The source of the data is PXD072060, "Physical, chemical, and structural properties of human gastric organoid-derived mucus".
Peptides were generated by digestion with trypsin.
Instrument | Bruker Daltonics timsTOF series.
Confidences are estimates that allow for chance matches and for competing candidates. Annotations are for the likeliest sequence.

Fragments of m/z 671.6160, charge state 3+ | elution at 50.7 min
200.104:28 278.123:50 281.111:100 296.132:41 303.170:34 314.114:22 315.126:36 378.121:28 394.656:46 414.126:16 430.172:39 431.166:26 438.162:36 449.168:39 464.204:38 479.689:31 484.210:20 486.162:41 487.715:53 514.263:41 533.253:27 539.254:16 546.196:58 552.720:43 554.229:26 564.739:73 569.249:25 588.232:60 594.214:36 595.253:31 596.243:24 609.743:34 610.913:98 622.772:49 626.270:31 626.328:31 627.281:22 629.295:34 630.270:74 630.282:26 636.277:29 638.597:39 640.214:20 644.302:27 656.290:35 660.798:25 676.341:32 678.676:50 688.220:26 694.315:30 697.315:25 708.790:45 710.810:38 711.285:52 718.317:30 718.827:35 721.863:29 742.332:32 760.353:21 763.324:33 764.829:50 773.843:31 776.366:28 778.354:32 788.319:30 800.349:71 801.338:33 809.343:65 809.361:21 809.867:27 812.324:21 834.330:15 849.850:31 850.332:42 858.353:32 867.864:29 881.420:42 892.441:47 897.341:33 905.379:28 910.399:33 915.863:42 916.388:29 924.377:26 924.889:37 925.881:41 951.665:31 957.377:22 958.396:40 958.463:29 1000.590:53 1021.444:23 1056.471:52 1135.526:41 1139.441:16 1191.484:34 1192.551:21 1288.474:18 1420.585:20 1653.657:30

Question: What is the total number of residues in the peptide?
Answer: 18 residues.

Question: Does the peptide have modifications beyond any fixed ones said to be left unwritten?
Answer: Yes. Modification(s): carbamidomethylation on C4 and carbamidomethylation on C7.

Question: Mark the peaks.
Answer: 281.111 -> y2 +DF, 1056.471 -> y9, 296.132 -> b3 +GHT, 626.270 -> b6 +C[Carbamidomethyl]GL, 957.377 -> b9 +C[Carbamidomethyl]GN, 552.720 -> b10++ +F, 609.743 -> b11++ +N, 773.843 -> b14++ +SIQ, 809.343 -> b15++ +A, 924.377 -> b17++ +DD, 449.168 -> y4-H2O, 278.123 -> b3-H2O, 438.162 -> b4-H2O, 1288.474 -> b12-NH3, 764.829 -> b14-H2O++, 800.349 -> b15-H2O++, 858.353 -> b16-NH3++, 915.863 -> b17-NH3++

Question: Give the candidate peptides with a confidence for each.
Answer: GHTC[Carbamidomethyl]GLC[Carbamidomethyl]GNFNSIQADDF
Conf.: secure
Could also be: none in contention

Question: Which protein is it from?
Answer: Mucin 5AC, oligomeric mucus/gel-forming (MUC5AC, A0A8W4FM62, Sus scrofa), residues 526 to 543 (shared; other genes: 9).

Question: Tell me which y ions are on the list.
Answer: y2 and y9.

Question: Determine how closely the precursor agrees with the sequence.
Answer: Compared with the calculated m/z (671.6124), the error amounts to +5.4 ppm.